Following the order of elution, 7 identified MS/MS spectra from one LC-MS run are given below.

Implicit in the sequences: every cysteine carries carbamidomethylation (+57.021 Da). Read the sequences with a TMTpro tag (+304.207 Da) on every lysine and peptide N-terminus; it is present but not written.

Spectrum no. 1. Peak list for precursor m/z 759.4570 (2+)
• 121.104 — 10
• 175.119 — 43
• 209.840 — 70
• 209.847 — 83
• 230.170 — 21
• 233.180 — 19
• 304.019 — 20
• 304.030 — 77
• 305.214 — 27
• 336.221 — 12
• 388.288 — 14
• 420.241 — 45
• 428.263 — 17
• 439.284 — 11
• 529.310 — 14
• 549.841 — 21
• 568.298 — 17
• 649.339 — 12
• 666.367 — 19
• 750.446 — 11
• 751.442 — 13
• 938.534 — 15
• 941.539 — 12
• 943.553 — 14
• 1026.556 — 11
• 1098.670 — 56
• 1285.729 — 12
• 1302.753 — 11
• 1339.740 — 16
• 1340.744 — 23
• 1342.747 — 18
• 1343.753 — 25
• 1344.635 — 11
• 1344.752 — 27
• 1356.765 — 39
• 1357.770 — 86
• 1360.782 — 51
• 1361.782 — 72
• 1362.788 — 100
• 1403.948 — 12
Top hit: DKHTGPVR [0.99]
Matched intensity: 22% | Backbone bonds with an ion: 5 of 7 | Neutral mass: 1516.899 Da
Identified fragments: 175.119 is y1; 428.263 is y4; 529.310 is y5; 666.367 is y6; 1098.670 is y7; 549.841 is y7^2; 420.241 is b1; 649.339 is y6-NH3; 750.446 is precursor-H2O^2; 305.214 is cleaved tag

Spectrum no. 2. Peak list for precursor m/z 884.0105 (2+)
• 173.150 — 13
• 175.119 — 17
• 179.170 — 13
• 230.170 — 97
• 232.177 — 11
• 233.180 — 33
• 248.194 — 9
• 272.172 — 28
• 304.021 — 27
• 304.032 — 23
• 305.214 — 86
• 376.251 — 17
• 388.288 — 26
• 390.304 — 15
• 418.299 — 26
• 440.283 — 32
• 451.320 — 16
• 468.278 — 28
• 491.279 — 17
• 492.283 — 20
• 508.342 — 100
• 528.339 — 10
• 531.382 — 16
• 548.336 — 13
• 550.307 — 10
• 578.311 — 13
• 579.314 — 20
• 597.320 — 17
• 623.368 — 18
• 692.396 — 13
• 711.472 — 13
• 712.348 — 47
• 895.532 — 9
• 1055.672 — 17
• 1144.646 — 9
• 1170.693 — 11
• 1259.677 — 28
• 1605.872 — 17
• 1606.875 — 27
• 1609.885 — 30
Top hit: YEDKDGK [0.99]
Matched intensity: 44% | Backbone bonds with an ion: 6 of 6 | Neutral mass: 1766.006 Da
Identified fragments: 451.320 is y1; 508.342 is y2; 623.368 is y3; 1055.672 is y4; 528.339 is y4^2; 1170.693 is y5; 468.278 is b1; 597.320 is b2; 712.348 is b3; 1144.646 is b4; 1259.677 is b5; 579.314 is b2-H2O; 440.283 is a1; 305.214 is cleaved tag

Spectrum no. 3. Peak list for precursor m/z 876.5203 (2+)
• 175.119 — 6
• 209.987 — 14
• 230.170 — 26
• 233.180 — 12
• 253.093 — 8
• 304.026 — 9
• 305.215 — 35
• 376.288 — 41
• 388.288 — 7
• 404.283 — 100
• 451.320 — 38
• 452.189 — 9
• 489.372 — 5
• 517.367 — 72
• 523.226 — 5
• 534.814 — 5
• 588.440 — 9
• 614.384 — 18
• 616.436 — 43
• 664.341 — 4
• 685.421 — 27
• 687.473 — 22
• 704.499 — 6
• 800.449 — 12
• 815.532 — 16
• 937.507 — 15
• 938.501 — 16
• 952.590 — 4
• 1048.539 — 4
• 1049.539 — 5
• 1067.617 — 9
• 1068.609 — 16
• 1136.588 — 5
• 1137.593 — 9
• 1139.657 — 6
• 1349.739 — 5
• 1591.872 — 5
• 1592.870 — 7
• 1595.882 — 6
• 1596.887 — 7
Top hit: VLVAQHDAYK [0.99]
Matched intensity: 74% | Backbone bonds with an ion: 9 of 9 | Neutral mass: 1751.026 Da
Identified fragments: 451.320 is y1; 614.384 is y2; 685.421 is y3; 800.449 is y4; 937.507 is y5; 404.283 is b1; 517.367 is b2; 616.436 is b3; 687.473 is b4; 815.532 is b5; 952.590 is b6; 1067.617 is b7; 1048.539 is y6-NH3; 376.288 is a1; 489.372 is a2; 588.440 is a3; 253.093 is internal HD; 452.189 is internal AQHD; 305.215 is cleaved tag; 1049.539 is y6-NH3+i

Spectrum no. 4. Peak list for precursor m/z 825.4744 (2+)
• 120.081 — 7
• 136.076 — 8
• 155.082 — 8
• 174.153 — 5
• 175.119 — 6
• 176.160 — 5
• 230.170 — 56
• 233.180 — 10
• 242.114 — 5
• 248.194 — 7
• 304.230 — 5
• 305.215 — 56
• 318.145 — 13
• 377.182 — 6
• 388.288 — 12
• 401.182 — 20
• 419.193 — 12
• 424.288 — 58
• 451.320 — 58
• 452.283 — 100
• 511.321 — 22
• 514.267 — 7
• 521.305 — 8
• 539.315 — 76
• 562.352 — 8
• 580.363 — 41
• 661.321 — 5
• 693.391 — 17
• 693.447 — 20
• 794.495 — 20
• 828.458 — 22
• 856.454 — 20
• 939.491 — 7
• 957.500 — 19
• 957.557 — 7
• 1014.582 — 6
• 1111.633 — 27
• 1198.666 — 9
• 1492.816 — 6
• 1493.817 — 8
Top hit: FSPGYTIEK [0.99]
Matched intensity: 81% | Backbone bonds with an ion: 8 of 8 | Neutral mass: 1648.934 Da
Identified fragments: 451.320 is y1; 580.363 is y2; 693.447 is y3; 794.495 is y4; 957.557 is y5; 1014.582 is y6; 1111.633 is y7; 1198.666 is y8; 452.283 is b1; 539.315 is b2; 693.391 is b4; 856.454 is b5; 957.500 is b6; 562.352 is y2-H2O; 521.305 is b2-H2O; 939.491 is b6-H2O; 424.288 is a1; 511.321 is a2; 828.458 is a5; 155.082 is internal PG; 242.114 is internal SPG; 318.145 is internal PGY; 419.193 is internal PGYT; 661.321 is internal PGYTIE; 120.081 is F immonium; 136.076 is Y immonium; 305.215 is cleaved tag

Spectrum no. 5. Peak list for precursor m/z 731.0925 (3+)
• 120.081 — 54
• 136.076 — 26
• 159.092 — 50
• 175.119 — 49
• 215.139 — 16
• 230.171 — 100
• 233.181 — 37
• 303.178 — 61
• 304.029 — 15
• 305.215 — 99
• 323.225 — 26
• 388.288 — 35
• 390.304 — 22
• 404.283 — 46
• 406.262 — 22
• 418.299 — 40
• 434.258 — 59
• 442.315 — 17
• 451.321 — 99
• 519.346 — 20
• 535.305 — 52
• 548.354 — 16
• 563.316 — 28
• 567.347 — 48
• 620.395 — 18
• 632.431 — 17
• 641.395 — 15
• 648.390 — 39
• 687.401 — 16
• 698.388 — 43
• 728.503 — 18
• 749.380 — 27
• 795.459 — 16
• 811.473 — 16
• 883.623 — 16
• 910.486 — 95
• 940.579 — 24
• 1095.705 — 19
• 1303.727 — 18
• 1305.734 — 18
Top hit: ETLFDWPDKK [0.99]
Matched intensity: 48% | Backbone bonds with an ion: 8 of 9 | Neutral mass: 2190.256 Da
Identified fragments: 451.321 is y1; 883.623 is y2; 442.315 is y2^2; 1095.705 is y4; 548.354 is y4^2; 641.395 is y5^2; 434.258 is b1; 535.305 is b2; 648.390 is b3; 795.459 is b4; 910.486 is b5; 406.262 is a1; 620.395 is a3; 215.139 is internal TL; 120.081 is F immonium; 159.092 is W immonium; 305.215 is cleaved tag

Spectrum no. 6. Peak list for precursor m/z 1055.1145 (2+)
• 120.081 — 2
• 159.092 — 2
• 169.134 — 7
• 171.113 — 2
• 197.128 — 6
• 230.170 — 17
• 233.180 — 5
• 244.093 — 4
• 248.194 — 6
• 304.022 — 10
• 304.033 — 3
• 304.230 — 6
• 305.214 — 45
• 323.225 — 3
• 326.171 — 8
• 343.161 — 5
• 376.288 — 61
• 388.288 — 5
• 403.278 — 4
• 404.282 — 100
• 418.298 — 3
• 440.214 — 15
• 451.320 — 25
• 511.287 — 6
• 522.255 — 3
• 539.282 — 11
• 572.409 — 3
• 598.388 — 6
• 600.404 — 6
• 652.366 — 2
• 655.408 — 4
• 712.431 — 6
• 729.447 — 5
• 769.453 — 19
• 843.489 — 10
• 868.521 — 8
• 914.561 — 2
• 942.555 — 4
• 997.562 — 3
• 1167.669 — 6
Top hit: VPVENVLGEVGGGFK [0.99]
Matched intensity: 84% | Backbone bonds with an ion: 12 of 14 | Neutral mass: 2108.214 Da
Identified fragments: 451.320 is y1; 598.388 is y2; 655.408 is y3; 712.431 is y4; 769.453 is y5; 868.521 is y6; 997.562 is y7; 1167.669 is y9; 404.282 is b1; 600.404 is b3; 729.447 is b4; 843.489 is b5; 942.555 is b6; 376.288 is a1; 572.409 is a3; 914.561 is a6; 169.134 is internal PV-CO; 171.113 is internal LG; 197.128 is internal PV; 244.093 is internal EN; 326.171 is internal PVE; 343.161 is internal VEN; 440.214 is internal PVEN; 539.282 is internal PVENV; 652.366 is internal PVENVL; 120.081 is F immonium; 305.214 is cleaved tag

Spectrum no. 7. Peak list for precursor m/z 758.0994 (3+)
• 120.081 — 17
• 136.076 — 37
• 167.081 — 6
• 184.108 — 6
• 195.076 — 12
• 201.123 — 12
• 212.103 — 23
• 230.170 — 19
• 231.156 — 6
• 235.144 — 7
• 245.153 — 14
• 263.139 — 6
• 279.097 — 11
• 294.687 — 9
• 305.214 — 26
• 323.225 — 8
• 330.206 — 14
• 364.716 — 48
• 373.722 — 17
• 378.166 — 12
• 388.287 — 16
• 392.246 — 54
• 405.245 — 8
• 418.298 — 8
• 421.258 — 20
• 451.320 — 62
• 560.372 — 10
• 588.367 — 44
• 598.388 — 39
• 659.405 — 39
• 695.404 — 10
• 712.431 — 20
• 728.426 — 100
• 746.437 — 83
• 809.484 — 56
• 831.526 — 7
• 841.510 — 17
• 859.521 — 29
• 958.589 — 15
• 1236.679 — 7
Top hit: SPVASIVYDLNPNFK [0.99]
Matched intensity: 79% | Backbone bonds with an ion: 11 of 14 | Neutral mass: 2271.276 Da
Identified fragments: 451.320 is y1; 598.388 is y2; 712.431 is y3; 809.484 is y4; 405.245 is y4^2; 392.246 is b1; 588.367 is b3; 659.405 is b4; 746.437 is b5; 859.521 is b6; 958.589 is b7; 1236.679 is b9; 695.404 is y3-NH3; 728.426 is b5-H2O; 841.510 is b6-H2O; 560.372 is a3; 831.526 is a6; 184.108 is internal NP-CO; 201.123 is internal SI; 212.103 is internal NP; 235.144 is internal VY-CO; 263.139 is internal VY; 279.097 is internal YD; 378.166 is internal VYD; 120.081 is F immonium; 136.076 is Y immonium; 305.214 is cleaved tag

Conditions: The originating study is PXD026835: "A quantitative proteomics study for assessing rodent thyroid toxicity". Sample from Rattus norvegicus. Sample details: strain: Wistar (RjHan:WI), male; material: liver; fraction: 1. Peptides were generated by digestion with trypsin. Precursors were fragmented using HCD; instrument: Q Exactive HF.